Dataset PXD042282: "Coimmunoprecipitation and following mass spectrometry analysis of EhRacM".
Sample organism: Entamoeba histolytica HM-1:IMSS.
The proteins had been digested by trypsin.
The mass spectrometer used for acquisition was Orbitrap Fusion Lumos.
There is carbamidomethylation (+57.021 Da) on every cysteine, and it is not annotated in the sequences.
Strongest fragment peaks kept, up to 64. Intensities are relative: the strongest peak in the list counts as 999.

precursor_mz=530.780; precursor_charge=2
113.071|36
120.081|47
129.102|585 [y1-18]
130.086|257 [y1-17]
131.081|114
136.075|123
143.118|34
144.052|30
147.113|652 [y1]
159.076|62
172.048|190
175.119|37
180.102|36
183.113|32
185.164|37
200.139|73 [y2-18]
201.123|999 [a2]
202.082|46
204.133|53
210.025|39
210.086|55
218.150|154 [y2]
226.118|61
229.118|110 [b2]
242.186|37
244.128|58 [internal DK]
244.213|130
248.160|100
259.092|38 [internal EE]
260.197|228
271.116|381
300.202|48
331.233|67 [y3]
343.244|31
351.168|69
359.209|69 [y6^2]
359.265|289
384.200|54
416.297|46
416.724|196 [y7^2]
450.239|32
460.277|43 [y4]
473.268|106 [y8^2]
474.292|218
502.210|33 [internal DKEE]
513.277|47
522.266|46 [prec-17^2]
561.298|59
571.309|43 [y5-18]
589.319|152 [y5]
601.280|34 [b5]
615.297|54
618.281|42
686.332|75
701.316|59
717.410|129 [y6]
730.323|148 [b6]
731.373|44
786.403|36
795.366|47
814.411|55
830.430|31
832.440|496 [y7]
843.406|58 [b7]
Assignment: DIDKEELAK
Confidence: 0.99
Chemical formula: C45H77N11O18; Calculated mass: 1059.5448 Da; Bond coverage: 8 of 8; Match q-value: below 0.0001; Organism: Entamoeba histolytica; Measured neutral mass: 1059.545 Da; Residues the ladder does not order: none